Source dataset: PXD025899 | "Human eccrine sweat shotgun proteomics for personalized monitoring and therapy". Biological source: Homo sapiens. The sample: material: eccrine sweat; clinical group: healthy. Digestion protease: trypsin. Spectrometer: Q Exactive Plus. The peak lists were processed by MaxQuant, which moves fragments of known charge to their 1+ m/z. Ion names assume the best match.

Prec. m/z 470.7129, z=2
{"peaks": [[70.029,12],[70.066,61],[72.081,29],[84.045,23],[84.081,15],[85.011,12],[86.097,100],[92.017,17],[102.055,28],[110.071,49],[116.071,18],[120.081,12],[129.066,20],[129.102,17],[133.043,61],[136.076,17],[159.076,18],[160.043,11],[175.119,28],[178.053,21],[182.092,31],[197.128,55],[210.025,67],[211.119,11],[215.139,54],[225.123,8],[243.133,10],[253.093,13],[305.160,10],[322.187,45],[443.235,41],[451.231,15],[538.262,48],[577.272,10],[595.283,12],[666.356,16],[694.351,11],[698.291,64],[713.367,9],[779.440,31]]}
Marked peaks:
- y1 +R, 175.12
- y2 +F, 322.19
- y3 +E, 451.23
- y4 +S, 538.26
- y5 +C[Carbamidomethyl], 698.29
- b2 +EI, 243.13
- y2-NH3, 305.16
- b2-H2O, 225.12
- a1, 102.06
- a2, 215.14
- immonium E-H2O, 84.05
- immonium L/I, 86.10
- immonium F, 120.08
- immonium C(cam), 133.04
Hits:
1) EIC[Carbamidomethyl]SEFR, confident, 99%
Monoisotopic mass: 939.4120 Da; Precursor mass error: -0.8 ppm; Order not fixed by the main ion series: E1-I2